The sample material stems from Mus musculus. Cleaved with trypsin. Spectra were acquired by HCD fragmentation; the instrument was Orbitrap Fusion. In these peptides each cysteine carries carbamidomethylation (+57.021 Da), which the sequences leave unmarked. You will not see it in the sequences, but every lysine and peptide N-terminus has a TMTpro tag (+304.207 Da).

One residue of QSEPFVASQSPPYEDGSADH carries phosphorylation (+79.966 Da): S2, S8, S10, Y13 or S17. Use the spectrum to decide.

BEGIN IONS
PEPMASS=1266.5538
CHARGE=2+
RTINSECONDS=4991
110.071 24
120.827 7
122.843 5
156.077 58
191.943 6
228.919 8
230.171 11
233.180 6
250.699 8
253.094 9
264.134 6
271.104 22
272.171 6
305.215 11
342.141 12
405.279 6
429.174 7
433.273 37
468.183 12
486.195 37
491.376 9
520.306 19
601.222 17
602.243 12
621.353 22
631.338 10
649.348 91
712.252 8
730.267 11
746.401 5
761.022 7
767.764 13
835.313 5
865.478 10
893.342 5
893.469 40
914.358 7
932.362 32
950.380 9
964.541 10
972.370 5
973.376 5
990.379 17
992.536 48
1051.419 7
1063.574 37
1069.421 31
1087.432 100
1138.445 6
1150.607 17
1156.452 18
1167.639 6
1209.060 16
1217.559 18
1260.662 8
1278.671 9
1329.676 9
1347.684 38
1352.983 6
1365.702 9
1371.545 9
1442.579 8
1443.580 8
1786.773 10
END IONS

Localized to S10: QSEPFVASQS[Phospho]PPYEDGSADH. On the basis of b8+ at 1150.607 and b9+ at 1278.671, the site that fits is S10, not S8. Take y9+ at 990.379 and y10+ at 1087.432: this evidence fits S10 and not Y13. ion(s): y5+ at 486.195, y9+ at 990.379 and y10+ at 1087.432 | fits: S10 | does not fit: S17.

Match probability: 99%
Peak annotations: 110.071 is Imm-H, 156.077 is y1+, 253.094 is y2-H2O+, 271.104 is y2+, 305.215 is intact tag, 342.141 is y3+, 405.279 is a1+, 429.174 is y4+, 433.273 is b1+, 468.183 is y5-H2O+, 486.195 is y5+, 520.306 is b2+, 601.222 is y6+, 602.243 is int. PPYED, 621.353 is a3+, 631.338 is b3-H2O+, 649.348 is b3+, 712.252 is y7-H2O+, 730.267 is y7+, 746.401 is b4+, 865.478 is a5+, 893.469 is b5+, 964.541 is a6+, 972.370 is y9-H2O+, 973.376 is y9-H2O+ M+1, 990.379 is y9+, 992.536 is b6+, 1063.574 is b7+, 1069.421 is y10-H2O+, 1087.432 is y10+, 1150.607 is b8+, 1156.452 is y11-H3PO4+, 1217.559 is prec-H3PO4++, 1260.662 is b9-H2O+, 1278.671 is b9+, 1347.684 is b10-H3PO4+, 1371.545 is y13-H3PO4+, 1442.579 is y14-H3PO4+, 1443.580 is y14-H3PO4+ M+1